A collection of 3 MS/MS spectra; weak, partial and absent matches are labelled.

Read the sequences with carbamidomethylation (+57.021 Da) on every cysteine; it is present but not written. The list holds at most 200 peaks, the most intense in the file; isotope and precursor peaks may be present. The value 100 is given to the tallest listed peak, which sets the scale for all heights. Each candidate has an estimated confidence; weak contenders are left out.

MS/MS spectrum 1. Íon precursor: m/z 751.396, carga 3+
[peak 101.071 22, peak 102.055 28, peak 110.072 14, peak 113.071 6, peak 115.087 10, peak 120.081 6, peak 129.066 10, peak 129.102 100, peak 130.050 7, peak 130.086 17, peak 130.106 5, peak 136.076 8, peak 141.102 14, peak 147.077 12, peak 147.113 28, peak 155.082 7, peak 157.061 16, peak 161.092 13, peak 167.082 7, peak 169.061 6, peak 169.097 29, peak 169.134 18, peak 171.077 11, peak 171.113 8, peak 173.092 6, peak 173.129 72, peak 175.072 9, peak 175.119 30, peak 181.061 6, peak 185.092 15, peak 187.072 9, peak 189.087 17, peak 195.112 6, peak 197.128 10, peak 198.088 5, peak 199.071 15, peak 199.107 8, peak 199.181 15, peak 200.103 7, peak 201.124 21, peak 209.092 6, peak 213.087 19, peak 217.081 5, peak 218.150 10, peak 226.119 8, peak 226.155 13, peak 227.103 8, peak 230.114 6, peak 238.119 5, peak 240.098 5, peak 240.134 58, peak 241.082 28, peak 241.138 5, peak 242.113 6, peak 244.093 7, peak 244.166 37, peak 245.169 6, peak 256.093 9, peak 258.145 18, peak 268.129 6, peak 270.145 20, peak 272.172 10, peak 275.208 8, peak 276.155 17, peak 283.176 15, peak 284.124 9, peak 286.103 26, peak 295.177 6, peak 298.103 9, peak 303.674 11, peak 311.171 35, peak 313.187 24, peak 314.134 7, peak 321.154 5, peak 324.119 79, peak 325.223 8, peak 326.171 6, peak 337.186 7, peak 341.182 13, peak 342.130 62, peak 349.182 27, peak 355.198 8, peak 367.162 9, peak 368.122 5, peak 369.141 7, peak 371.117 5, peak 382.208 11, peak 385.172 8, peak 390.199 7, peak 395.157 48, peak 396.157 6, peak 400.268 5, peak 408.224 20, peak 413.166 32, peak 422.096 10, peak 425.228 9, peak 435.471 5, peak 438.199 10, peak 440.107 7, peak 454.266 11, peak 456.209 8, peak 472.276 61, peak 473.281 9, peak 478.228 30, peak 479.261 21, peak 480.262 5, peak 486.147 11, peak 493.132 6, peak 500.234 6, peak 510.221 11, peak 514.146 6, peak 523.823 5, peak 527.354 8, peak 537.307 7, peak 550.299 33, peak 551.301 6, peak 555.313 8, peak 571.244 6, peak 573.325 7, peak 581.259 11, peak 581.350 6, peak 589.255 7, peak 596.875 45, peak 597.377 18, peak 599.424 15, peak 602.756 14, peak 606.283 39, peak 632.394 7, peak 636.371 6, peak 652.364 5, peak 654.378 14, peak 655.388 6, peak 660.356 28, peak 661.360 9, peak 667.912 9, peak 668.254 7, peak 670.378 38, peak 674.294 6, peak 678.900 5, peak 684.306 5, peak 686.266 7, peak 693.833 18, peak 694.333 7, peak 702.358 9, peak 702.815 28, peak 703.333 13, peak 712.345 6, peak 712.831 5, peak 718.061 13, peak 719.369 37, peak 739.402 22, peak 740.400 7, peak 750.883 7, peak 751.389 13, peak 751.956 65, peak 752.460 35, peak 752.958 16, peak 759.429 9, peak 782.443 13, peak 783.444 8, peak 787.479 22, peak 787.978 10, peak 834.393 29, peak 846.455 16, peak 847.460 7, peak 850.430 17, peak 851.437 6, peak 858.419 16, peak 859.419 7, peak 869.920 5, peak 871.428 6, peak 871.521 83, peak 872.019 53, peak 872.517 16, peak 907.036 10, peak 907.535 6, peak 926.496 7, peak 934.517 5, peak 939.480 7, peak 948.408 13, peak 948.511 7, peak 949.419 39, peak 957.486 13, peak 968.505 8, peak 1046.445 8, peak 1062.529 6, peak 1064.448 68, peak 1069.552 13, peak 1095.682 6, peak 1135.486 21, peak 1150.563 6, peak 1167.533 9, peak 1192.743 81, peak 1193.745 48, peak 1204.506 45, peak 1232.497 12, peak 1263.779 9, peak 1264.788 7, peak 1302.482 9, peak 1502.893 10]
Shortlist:
  [Acetyl]-S[Phospho]ETAPAAPAAAPPAEKAPVKKK	90%
  [Acetyl]-SET[Phospho]APAAPAAAPPAEKAPVKKK	10%
Too few site-determining ions to place the modification firmly.
Peak annotations, assuming the first: 102.055 (imm E), 129.102 (y1-H2O), 130.086 (y1-NH3), 130.106 (y1-H2O M+1), 147.113 (y1), 240.134 (internal APA), 241.082 (b2-H3PO4), 241.138 (internal APA M+1), 270.145 (internal TAP), 275.208 (y2), 311.171 (internal APAA), 325.223 (internal PVK), 337.186 (internal PAAP), 341.182 (internal TAPA), 342.130 (b3-H3PO4), 408.224 (internal PAAPA), 413.166 (b4-H3PO4), 422.096 (b3-H2O), 440.107 (b3), 479.261 (internal PAAPAA), 480.262 (internal PAAPAA M+1), 493.132 (b4-H2O), 510.221 (b5-H3PO4), 581.259 (b6-H3PO4), 596.875 (y11(2+)), 597.377 (y11(2+) M+1), 599.424 (y5), 632.394 (y12(2+)), 667.912 (y13(2+)), 751.389 (precursor(3+)), 787.479 (y16(2+)), 787.978 (y16(2+) M+1), 871.521 (y18(2+)), 872.019 (y18(2+) M+1), 872.517 (y18(2+) M+2), 907.036 (y19(2+)), 907.535 (y19(2+) M+1), 1095.682 (y10), 1192.743 (y11), 1193.745 (y11 M+1), 1263.779 (y12), 1264.788 (y12 M+1), 1502.893 (y15)

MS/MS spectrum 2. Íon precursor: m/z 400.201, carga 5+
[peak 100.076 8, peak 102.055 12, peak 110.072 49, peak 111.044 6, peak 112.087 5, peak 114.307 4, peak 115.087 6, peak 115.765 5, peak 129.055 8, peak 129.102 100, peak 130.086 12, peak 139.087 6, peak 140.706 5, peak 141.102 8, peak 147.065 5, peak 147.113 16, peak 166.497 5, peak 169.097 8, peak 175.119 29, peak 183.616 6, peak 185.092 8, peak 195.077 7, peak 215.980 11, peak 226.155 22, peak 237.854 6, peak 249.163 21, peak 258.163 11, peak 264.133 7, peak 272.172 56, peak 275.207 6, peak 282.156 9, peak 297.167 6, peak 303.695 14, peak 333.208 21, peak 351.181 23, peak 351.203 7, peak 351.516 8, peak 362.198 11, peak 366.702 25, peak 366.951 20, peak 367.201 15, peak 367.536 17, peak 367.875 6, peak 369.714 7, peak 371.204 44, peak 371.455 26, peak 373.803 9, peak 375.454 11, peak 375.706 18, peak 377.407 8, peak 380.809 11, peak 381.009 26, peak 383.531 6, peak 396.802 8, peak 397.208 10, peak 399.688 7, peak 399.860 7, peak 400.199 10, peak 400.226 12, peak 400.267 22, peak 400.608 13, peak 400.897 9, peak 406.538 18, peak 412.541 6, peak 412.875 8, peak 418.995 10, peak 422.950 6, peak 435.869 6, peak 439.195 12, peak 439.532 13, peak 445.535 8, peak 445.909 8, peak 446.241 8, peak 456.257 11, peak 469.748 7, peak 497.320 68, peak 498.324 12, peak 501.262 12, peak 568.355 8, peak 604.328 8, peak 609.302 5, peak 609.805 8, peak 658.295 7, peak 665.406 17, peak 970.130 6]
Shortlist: unassigned

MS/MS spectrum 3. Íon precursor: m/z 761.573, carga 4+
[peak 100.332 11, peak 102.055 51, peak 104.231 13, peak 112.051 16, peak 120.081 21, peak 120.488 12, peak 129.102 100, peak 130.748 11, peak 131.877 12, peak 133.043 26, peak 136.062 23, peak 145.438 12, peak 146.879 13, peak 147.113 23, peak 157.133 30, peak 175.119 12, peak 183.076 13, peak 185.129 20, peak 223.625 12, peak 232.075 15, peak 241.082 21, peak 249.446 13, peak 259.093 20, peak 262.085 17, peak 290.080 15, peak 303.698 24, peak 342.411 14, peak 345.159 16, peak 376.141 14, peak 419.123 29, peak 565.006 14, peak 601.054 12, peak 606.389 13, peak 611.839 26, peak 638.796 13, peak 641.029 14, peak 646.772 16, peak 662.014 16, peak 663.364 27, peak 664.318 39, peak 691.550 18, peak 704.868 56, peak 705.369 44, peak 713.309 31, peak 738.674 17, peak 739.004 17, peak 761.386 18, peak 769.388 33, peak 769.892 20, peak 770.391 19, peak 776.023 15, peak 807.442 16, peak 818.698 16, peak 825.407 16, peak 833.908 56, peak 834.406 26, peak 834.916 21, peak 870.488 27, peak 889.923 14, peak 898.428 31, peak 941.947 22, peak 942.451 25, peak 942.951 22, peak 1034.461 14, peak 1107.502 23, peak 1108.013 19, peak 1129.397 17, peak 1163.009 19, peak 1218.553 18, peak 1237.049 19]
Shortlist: no reliable match

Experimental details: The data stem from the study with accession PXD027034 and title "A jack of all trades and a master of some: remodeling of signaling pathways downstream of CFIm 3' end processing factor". In terms of species, the sample is from Homo sapiens. The spectra were recorded on Q Exactive HF.